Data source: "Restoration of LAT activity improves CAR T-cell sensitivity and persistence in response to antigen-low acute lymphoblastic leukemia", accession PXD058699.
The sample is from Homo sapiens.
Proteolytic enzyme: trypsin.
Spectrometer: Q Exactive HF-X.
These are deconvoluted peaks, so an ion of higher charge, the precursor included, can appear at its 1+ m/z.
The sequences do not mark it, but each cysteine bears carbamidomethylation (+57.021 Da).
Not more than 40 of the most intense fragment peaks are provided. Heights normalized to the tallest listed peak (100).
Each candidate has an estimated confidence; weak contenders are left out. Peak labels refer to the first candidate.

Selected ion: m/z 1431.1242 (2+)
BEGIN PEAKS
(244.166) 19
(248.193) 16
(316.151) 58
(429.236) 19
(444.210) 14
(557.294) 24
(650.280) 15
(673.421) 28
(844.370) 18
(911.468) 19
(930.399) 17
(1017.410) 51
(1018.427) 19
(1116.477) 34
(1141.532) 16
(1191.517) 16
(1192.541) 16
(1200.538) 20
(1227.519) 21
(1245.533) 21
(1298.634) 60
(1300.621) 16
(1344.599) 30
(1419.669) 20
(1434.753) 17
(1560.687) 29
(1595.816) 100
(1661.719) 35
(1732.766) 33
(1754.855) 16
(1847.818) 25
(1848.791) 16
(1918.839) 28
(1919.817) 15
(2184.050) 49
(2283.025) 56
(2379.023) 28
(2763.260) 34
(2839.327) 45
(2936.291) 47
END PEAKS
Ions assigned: {"244.166": "y(2) +PK", "930.399": "y(8)", "1017.410": "y(9) +S", "1116.477": "y(10) +V", "1245.533": "y(11) +E", "1344.599": "y(12) +V", "1560.687": "y(14) +SE", "1661.719": "y(15) +T", "1732.766": "y(16) +A", "1918.839": "y(18) +AD", "316.151": "b(3) +TDV", "429.236": "b(4) +I", "557.294": "b(5) +Q", "844.370": "b(8) +GDD", "1200.538": "b(12)", "1227.519": "y(11)-H2O"}
Putative peptide: TDVIQGDDVADATSEVEVSSTSETT[+79.9663]PK
ID confidence: 55%
Alternative assignments: TDVIQGDDVADATSEVEVSSTSET[+79.9663]TPK (prob. 20%); TDVIQGDDVADATSEVEVSSTS[+79.9663]ETTPK (prob. 15%)
Localization is not certain.
Protein match: E3 SUMO-protein ligase RanBP2 (RANBP2, P49792) | Position in protein: 2480-2506 | Precursor neutral mass: 2860.234 Da